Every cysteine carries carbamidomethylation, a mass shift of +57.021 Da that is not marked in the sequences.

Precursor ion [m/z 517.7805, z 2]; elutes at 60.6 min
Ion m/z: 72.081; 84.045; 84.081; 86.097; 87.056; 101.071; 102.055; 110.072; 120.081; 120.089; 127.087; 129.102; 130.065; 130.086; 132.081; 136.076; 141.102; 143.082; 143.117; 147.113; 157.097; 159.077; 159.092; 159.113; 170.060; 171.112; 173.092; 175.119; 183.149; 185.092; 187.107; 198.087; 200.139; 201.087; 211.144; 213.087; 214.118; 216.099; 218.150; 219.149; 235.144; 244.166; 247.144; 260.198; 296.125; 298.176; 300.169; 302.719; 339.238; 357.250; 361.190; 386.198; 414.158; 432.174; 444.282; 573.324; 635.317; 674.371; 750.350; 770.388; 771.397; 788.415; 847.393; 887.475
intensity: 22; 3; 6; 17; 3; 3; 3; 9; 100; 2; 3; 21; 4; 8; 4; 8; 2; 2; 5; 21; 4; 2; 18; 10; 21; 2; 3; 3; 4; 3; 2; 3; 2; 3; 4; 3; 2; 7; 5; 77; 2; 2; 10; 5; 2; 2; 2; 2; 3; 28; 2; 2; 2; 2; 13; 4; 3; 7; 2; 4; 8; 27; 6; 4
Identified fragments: y1 +K at 147.113; y2 +L at 260.198; y3 +P at 357.250; y4 +S at 444.282; y5 +E at 573.324; y6 +T at 674.371; y7 +N at 788.415; y8 +V at 887.475; b2 +FV at 247.144; b3 +N at 361.190; y1-H2O at 129.102; y1-NH3 at 130.086; y3-H2O at 339.238; y7-NH3²⁺ at 386.198; a2 at 219.149; int. SP-CO at 157.097; int. PL-CO at 183.149; int. SP at 185.092; int. NT-H2O at 198.087; int. PL at 211.144; int. VN at 214.118; int. NT at 216.099; int. SPL at 298.176; int. NTES at 432.174; imm(V) at 72.081; imm(E-H2O) at 84.045; imm(K-NH3) at 84.081; imm(L/I) at 86.097; imm(N) at 87.056; imm(E) at 102.055; imm(F) at 120.081
Candidates, best first: {"FVNTESPLK": "99%"}
Precursor mass error: +2.0 ppm | Intensity explained: 74% | Bonds covered: 8 of 8 | From protein: Small ribosomal subunit protein uS2 (rps-0, P46769) | Protein positions: 147-155 | Protein's organism: Caenorhabditis elegans | Precursor neutral mass: 1033.546 Da | Peptide ends: one end was not made by the enzyme

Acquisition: Species in the dataset: Caenorhabditis elegans and Homo sapiens. Digestion was done with trypsin. Run on Q Exactive HF, fragmented with HCD.